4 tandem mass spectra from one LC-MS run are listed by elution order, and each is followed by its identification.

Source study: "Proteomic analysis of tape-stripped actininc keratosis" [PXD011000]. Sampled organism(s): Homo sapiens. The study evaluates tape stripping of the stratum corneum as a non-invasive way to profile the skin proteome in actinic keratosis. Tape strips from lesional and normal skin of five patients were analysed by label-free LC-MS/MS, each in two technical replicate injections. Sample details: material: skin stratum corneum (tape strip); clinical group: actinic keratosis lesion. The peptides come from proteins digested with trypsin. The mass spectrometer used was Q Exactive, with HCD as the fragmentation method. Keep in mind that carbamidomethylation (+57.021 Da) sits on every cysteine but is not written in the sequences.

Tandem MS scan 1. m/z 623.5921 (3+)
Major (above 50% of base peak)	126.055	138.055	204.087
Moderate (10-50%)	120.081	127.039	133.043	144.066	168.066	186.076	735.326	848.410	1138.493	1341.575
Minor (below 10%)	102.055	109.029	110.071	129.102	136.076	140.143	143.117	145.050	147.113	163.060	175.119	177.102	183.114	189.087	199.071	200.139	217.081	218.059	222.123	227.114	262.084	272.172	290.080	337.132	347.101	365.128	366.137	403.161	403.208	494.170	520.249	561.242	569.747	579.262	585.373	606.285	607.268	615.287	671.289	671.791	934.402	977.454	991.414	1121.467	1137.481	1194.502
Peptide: FGCEIENN(+730.26)R
Est. probability: 0.90
Precursor mass error: +1.5 ppm
Share of listed intensity explained: 64%
Ion assignments:
ion	m/z
imm. E	102.055
imm. F	120.081
imm. C(cam)	133.043
HexNAc fragment	138.055
HexNAc fragment	144.066
HexNAc-2H2O	168.066
y1	175.119
a2	177.102
HexNAc-H2O	186.076
HexNAc	204.087
internal-GC	218.059
internal-CE-CO	262.084
internal-CE	290.080
a3	337.132
internal-GCE	347.101
b3	365.128
HexHexNAc	366.137
internal-CEI	403.161
y3	403.208
b4	494.170
Y0²⁺	569.747
Y1²⁺	671.289
Y1²⁺+i	671.791
y7	934.402
Y0	1138.493
Y1	1341.575

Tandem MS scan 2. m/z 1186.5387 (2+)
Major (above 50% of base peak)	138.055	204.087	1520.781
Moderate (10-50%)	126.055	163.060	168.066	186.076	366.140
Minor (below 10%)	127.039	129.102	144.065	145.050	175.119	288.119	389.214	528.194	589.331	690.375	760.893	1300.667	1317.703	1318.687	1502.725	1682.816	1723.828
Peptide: TGEIN(+1054.37)ITSIVDR
Est. probability: 0.90
Precursor mass error: -0.3 ppm
Share of listed intensity explained: 86%
Ion assignments:
ion	m/z
HexNAc fragment	138.055
HexNAc fragment	144.065
HexNAc-2H2O	168.066
y1	175.119
HexNAc-H2O	186.076
HexNAc	204.087
b3	288.119
HexHexNAc	366.140
y3	389.214
Hex2HexNAc	528.194
y5	589.331
y6	690.375
Y1²⁺	760.893
Y0	1317.703
Y1	1520.781

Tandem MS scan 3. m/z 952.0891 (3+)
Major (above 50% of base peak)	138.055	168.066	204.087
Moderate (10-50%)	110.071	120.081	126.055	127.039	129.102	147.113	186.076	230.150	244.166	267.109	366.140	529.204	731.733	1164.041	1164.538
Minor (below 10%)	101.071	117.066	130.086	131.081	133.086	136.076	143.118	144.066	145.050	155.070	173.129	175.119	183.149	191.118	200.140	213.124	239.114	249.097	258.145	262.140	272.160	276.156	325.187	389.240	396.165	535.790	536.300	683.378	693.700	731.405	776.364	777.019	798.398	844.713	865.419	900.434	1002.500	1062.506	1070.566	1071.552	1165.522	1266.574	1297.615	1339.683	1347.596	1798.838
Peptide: HEFDPN(+730.26)VTKEEDFFLEK
Est. probability: 0.90
Precursor mass error: -1.3 ppm
Share of listed intensity explained: 72%
Ion assignments:
ion	m/z
imm. H	110.071
imm. F	120.081
y1-H2O	129.102
y1-NH3	130.086
HexNAc fragment	138.055
HexNAc fragment	144.066
y1	147.113
HexNAc-2H2O	168.066
HexNAc-H2O	186.076
HexNAc	204.087
internal-TK	230.150
a2	239.114
b2-H2O	249.097
y2-H2O	258.145
b2	267.109
y2	276.156
HexHexNAc	366.140
y3	389.240
b3-H2O	396.165
b4	529.204
y5	683.378
Y1³⁺	776.364
y6	798.398
Y0²⁺	1062.506
Y1²⁺	1164.041
Y1²⁺+i	1164.538

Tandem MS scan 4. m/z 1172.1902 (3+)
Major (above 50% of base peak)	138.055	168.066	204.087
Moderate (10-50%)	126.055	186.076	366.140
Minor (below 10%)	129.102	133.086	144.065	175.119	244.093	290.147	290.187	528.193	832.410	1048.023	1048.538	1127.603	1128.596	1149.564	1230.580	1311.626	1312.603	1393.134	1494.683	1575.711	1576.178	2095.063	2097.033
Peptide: NELYN(+1622.58)ITVLAIDKDDR
Est. probability: 0.90
Precursor mass error: -0.4 ppm
Share of listed intensity explained: 90%
Ion assignments:
ion	m/z
HexNAc fragment	138.055
HexNAc fragment	144.065
HexNAc-2H2O	168.066
y1	175.119
HexNAc-H2O	186.076
HexNAc	204.087
b2	244.093
y2	290.147
HexHexNAc	366.140
Hex2HexNAc	528.193
y7	832.410
Y1²⁺	1048.023
y10-H2O	1127.603
y10-NH3	1128.596
Y2²⁺	1149.564
Y3²⁺	1230.580
Y4²⁺	1311.626
Y1	2095.063